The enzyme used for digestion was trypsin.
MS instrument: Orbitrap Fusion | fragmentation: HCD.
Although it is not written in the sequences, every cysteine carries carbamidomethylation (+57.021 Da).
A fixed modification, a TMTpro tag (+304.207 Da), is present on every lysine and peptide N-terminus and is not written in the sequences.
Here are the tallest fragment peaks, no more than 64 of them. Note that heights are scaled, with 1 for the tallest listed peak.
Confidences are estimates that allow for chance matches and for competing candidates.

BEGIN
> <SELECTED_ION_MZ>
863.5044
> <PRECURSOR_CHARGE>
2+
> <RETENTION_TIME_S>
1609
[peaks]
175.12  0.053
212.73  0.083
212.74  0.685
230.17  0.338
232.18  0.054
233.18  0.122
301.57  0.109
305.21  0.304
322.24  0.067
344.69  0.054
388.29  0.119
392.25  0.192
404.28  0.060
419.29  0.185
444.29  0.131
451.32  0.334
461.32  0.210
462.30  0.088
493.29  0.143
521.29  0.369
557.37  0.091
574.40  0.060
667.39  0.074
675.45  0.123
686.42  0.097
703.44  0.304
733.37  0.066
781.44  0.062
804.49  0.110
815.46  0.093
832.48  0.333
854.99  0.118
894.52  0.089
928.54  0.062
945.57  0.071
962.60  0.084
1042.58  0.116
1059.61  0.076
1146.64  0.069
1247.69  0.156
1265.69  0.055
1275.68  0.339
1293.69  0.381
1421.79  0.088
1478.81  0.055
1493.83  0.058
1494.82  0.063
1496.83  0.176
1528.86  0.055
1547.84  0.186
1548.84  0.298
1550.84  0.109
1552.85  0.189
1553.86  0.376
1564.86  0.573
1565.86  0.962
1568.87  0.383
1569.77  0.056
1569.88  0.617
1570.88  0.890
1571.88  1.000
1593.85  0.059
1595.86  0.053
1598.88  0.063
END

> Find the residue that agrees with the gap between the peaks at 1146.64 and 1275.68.
Between the peaks lies a gap of 129.04, matching glutamate (E), for which the residue mass is 129.04.

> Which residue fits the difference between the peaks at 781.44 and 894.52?
The gap comes to 113.08. The residue that fits is leucine or isoleucine (L/I), residue mass 113.08.

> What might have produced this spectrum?
RLEELNSEK
Assignment confidence: 99%

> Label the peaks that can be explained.
| m/z | ion |
|---|---|
| 1275.68 | b8 |
| 451.32 | y1 |
| 832.48 | b4 |
| 703.44 | b3 |
| 305.21 | whole tag |
| 461.32 | b1 |
| 1247.69 | y8-H2O |
| 675.45 | a3 |
| 854.99 | precursor-NH3++ |
| 1042.58 | b6-NH3 |
| 804.49 | a4 |
| 686.42 | b3-NH3 |
| 815.46 | b4-NH3 |
| 557.37 | b2-NH3 |
| 894.52 | y5 |
| 1059.61 | b6 |
| 667.39 | y3 |
| 945.57 | b5 |
| 1146.64 | b7 |
| 928.54 | b5-NH3 |
| 781.44 | y4 |
| 574.40 | b2 |
| 1265.69 | y8 |

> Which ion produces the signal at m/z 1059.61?
Peak m/z 1059.61 -> b6: the first 6 residues (RLEELN), charge 1+.

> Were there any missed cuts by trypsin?
No cut occurred after R1, so the count is 1.

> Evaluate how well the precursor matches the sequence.
theoretical_mz=863.5032; error=+1.4 ppm.